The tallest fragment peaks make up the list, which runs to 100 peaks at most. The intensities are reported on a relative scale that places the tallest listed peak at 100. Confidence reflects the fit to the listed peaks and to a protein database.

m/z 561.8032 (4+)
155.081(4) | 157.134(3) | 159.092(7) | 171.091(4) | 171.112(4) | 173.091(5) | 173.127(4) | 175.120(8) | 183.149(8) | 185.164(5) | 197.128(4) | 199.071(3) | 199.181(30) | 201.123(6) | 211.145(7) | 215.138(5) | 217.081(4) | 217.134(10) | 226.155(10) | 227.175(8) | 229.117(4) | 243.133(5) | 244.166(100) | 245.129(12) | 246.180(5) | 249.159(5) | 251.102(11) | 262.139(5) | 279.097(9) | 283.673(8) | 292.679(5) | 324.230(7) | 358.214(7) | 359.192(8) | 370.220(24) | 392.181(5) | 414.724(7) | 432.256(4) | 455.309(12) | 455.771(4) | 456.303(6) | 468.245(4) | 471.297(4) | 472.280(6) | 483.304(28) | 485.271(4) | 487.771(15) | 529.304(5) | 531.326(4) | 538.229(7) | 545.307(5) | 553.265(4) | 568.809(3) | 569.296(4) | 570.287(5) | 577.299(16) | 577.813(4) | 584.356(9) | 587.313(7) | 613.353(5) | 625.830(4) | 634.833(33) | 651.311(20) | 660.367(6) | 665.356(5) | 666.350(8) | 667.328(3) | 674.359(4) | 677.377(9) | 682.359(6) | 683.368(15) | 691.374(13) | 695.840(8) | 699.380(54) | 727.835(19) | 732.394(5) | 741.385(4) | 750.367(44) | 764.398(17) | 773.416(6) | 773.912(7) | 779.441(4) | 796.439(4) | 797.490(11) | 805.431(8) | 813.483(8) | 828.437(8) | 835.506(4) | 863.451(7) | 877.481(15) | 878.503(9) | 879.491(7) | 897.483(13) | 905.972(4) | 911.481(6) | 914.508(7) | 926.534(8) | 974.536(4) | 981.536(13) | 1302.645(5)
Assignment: RVNITDPTKENLLDYIDPK (99%)
Formula: C99H162N26O33
Monoisotopic mass: 2243.1798 Da
Precursor mass error: +1.7 ppm
Backbone bonds with an ion: 14 of 18
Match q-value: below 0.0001
Protein: Thiazole synthase (thiG, O67926)
Protein's organism: Aquifex aeolicus
Peak annotations:
y2: 244.166
y3: 359.192
y4: 472.280
y6: 750.367
y7: 863.451
y11²⁺: 674.359
y13²⁺: 773.416
b3: 370.220
b4: 483.304
b5: 584.356
b5²⁺: 292.679
b6: 699.380
b7: 796.439
b8: 897.483
b10²⁺: 577.813
b11²⁺: 634.833
b12²⁺: 691.374
b14²⁺: 805.431
y2-H2O: 226.155
y11-H2O²⁺: 665.356
y13-H2O²⁺: 764.398
b5-H2O²⁺: 283.673
b6-NH3: 682.359
b10-H2O²⁺: 568.809
b10-NH3²⁺: 569.296
b11-H2O²⁺: 625.830
a4: 455.309
int. IT-H2O: 197.128
int. TD-H2O: 199.071
int. LL-CO: 199.181
int. LD-CO: 201.123
int. IT: 215.138
int. TD: 217.081
int. LL: 227.175
int. LD: 229.117
int. DY-CO: 251.102
int. DY: 279.097
int. LDY: 392.181
int. KENL: 485.271
int. PTKEN: 570.287
int. PTKENL: 683.368
y13²⁺ 13C: 773.912

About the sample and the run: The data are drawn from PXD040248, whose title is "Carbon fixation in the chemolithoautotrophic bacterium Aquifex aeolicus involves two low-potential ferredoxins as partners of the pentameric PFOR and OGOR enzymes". Sample species: Aquifex aeolicus. The sample: strain: VF5; material: cells; medium: SME mineral medium with thiosulfate under H2/CO2; time: late exponential phase; extract: total protein extract (5% SDS), S-Trap digestion. Enzyme: trypsin. Mass spectrometer Q Exactive, fragmentation HCD.